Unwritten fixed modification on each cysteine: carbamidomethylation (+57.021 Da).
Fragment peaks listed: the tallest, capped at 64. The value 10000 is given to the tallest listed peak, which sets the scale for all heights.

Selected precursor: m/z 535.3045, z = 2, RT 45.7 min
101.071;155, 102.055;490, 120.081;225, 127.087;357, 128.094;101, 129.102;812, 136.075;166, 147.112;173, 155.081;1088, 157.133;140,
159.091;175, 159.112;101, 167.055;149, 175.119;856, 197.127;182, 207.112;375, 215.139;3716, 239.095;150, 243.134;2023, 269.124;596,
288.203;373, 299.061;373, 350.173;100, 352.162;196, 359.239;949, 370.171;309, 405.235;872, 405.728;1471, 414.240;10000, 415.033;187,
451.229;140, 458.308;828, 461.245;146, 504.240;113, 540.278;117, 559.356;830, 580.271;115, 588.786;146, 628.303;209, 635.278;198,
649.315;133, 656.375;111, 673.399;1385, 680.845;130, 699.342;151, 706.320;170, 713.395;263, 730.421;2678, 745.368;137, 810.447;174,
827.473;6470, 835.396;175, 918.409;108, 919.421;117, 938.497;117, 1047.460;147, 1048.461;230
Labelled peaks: y8 2+ 414.240, y8 827.473, a2 215.139, y7 730.421, b2 243.134, y8-NH3 2+ 405.728, y6 673.399, int PG 155.081, y3 359.239, y8-H2O 2+ 405.235, y1 175.119, y5 559.356, y4 458.308, int PGN 269.124, imm E 102.055, y2 288.203, int PG-CO 127.087, int PGNT 370.171, y7-NH3 713.395, y8-NH3 810.447, int PGNTVA 540.278, y9-H2O 938.497, y6-NH3 656.375
Best candidate: LEPGNTVALR
Estimated confidence: 99%
Modified residues: none
Chemical formula: C46H80N14O15
Calculated mass: 1068.5928 Da
Mass error: +1.6 ppm
Bonds covered: 8 of 9
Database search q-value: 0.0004
Neutral mass: 1068.594 Da

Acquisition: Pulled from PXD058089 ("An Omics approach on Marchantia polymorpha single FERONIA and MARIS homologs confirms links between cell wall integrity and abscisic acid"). The sample comes from Marchantia polymorpha. Sample details: run type: fraction series; material: thallus with rhizoids; pooled conditions: Tak-1, Tak-2, Mpfer-1, Mpmri-1; extract: strong cation exchange fractionation; fraction: SCX fraction 7. The proteins had been digested by trypsin. Data were collected with HCD fragmentation on Q Exactive Plus.